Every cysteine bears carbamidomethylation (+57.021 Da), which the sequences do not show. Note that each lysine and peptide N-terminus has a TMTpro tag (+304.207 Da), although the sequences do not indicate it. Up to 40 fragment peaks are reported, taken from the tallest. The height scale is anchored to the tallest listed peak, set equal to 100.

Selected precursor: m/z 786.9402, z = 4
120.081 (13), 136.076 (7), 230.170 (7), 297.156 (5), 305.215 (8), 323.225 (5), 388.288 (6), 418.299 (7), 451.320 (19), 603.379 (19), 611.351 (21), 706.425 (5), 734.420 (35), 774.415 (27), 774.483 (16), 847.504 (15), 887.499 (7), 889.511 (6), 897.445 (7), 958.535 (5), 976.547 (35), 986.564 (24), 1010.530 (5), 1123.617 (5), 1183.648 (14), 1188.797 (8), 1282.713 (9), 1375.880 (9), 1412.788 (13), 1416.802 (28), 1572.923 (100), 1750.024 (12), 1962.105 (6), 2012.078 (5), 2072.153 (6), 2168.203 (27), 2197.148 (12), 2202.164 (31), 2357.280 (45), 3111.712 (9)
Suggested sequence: LGAGMLEPPFKPDPQAIYCK (prob. 99%)
Modifications: only the fixed ones | Mass error: -0.5 ppm | Bonds covered: 13 of 19
Peak identities:
120.081 13 imm(F)
136.076 7 imm(Y)
230.170 7 none
297.156 5 int. PQA
305.215 8 whole tag
323.225 5 none
388.288 6 none
418.299 7 b1
451.320 19 y1
603.379 19 b4
611.351 21 y2
706.425 5 a5
734.420 35 b5
774.415 27 y3
774.483 16 int. PPFK
847.504 15 b6
887.499 7 y4
889.511 6 int. PFKPD
897.445 7 none
958.535 5 y5
976.547 35 b7
986.564 24 int. PPFKPD
1010.530 5 none
1123.617 5 none
1183.648 14 y7
1188.797 8 none
1282.713 9 none
1375.880 9 none
1412.788 13 none
1416.802 28 none
1572.923 100 none
1750.024 12 b11
1962.105 6 b13
2012.078 5 none
2072.153 6 y12
2168.203 27 none
2197.148 12 none
2202.164 31 none
2357.280 45 none
3111.712 9 none

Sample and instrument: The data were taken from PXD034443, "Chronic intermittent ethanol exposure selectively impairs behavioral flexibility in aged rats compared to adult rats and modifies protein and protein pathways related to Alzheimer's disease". Sampled organism(s): Rattus norvegicus. Sample details: material: hippocampus; time: young adult (8 weeks old at start); tmt mix: ethanol gavage and water gavage rats; fraction: 15. The peptides come from proteins digested with trypsin. Instrument of acquisition: Q Exactive HF.